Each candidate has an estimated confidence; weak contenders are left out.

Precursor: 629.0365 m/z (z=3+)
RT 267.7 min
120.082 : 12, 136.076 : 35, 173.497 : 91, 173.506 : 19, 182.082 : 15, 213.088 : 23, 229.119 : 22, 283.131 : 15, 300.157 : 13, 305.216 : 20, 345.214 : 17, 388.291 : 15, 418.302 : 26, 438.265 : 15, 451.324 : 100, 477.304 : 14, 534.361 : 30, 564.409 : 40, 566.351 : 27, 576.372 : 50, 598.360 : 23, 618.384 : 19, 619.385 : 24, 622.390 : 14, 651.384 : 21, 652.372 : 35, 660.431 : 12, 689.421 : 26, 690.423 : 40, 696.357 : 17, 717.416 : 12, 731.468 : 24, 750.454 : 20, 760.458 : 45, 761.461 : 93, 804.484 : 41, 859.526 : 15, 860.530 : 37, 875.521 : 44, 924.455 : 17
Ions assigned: y_1 (451.324) | y_2 (598.360) | b_2 (477.304) | b_3 (576.372) | b_5 (804.484) | b_6 (875.521) | y_2-CH4SO (534.361) | LDA internal (300.157) | cleaved tag (305.216)
Top candidate: [TMTpro]-TAVLDAIDALM[Oxidation]K[TMTpro] (99%)
Monoisotopic mass: 1884.0887 Da
Precursor error: -0.6 ppm
Matched intensity: 29%
Cleavages seen: 6 of 11
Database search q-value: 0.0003
Stretches of unproven order: T1-A2, L4-D5, I7-L10

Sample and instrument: Biological source: Mus musculus. Enzyme used for proteolysis: trypsin. Tandem mass spectra were obtained on Orbitrap Fusion by means of HCD fragmentation.